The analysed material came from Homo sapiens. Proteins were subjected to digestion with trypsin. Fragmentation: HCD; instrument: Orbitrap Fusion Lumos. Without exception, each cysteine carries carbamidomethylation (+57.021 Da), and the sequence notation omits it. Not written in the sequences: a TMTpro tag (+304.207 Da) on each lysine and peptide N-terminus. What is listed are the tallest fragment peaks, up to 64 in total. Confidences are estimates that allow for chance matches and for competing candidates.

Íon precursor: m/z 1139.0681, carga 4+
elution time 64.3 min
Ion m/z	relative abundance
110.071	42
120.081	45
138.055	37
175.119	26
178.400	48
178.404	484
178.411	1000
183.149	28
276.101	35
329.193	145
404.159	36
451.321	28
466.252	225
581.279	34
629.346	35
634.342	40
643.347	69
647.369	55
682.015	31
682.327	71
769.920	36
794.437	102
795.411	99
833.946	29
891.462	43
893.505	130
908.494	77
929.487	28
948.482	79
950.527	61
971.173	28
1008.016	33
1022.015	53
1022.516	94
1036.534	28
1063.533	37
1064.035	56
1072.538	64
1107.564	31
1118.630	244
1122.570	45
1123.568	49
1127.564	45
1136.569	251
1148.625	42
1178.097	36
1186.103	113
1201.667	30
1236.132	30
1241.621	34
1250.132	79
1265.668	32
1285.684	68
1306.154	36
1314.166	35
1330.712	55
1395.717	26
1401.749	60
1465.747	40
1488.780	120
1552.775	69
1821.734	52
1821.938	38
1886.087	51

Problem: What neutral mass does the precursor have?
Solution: Subtract 1.00728 from the m/z and multiply the result by 4: 4552.243 Da.

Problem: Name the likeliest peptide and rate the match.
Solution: ENVFVGPTHPVGQDNFTQVQQM(+15.99)QVSAEM(+15.99)PLILTDHPGR
Chance of being right: 99%

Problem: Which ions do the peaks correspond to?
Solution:
m/z 110.071: immonium H
m/z 120.081: immonium F
m/z 175.119: y1
m/z 276.101: internal-QM(+15.99)
m/z 329.193: y3
m/z 404.159: internal-QQM(+15.99)
m/z 466.252: y4
m/z 581.279: y5
m/z 634.342: b9-H2O++
m/z 643.347: b9++
m/z 647.369: b3
m/z 682.327: y6
m/z 769.920: b12++
m/z 794.437: b4
m/z 795.411: y7
m/z 833.946: b13++
m/z 891.462: b14++
m/z 893.505: b5
m/z 908.494: y8
m/z 948.482: b15++
m/z 950.527: b6
m/z 1022.015: b16++
m/z 1022.516: b16++ M+1
m/z 1063.533: b17-H2O++
m/z 1064.035: b17-NH3++
m/z 1072.538: b17++
m/z 1118.630: y10
m/z 1127.564: b18-H2O++
m/z 1136.569: b18++
m/z 1148.625: b8
m/z 1186.103: b19++
m/z 1201.667: y11-CH4SO
m/z 1241.621: b20-NH3++
m/z 1250.132: b20++
m/z 1265.668: y11
m/z 1285.684: b9
m/z 1314.166: b21++
m/z 1330.712: y12-CH4SO
m/z 1401.749: y13-CH4SO
m/z 1465.747: y13
m/z 1488.780: y14-CH4SO
m/z 1552.775: y14